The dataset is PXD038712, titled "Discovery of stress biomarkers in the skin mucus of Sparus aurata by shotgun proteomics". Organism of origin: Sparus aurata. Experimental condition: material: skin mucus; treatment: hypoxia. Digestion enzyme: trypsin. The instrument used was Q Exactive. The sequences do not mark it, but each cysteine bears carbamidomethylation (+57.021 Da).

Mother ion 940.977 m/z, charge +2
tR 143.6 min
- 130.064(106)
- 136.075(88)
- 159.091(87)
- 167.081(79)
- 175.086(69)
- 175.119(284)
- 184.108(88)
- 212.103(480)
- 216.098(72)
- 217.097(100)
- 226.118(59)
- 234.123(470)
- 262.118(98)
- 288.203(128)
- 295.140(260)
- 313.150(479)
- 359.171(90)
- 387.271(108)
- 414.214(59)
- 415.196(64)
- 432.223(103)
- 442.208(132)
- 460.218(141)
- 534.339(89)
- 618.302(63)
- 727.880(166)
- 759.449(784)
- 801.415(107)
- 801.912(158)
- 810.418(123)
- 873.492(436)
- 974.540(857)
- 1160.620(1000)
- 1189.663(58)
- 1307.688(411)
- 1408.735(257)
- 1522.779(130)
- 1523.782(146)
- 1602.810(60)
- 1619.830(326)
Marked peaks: 175.119 y1+ +R, 288.203 y2+ +I, 387.271 y3+ +V, 534.339 y4+ +F, 759.449 y6+ +PQ, 873.492 y7+ +N, 974.540 y8+ +T, 1160.620 y9+ +W, 1307.688 y10+ +F, 1408.735 y11+ +T, 1522.779 y12+ +N, 1619.830 y13+ +P, 810.418 y13++, 262.118 b2+ +NF, 359.171 b3+ +P, 1602.810 y13-NH3+, 801.415 y13-H2O++, 801.912 y13-NH3++, 234.123 a2+, 184.108 internal PN-CO, 212.103 internal PN, 216.098 internal NT, 226.118 internal PQ, 295.140 internal PNT-H2O, 313.150 internal PNT, 460.218 internal FPNT, 159.091 W immonium, 1523.782 y12+ M+1
Best candidate: NFPNTFWTNPQFVIR - confident, 99%
Mods: none | Bonds covered: 12 of 14 | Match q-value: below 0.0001 | Protein: Calpain-2 catalytic subunit (CAPN2, A0A671TFU1) | Species: Sparus aurata | Precursor neutral mass: 1879.939 Da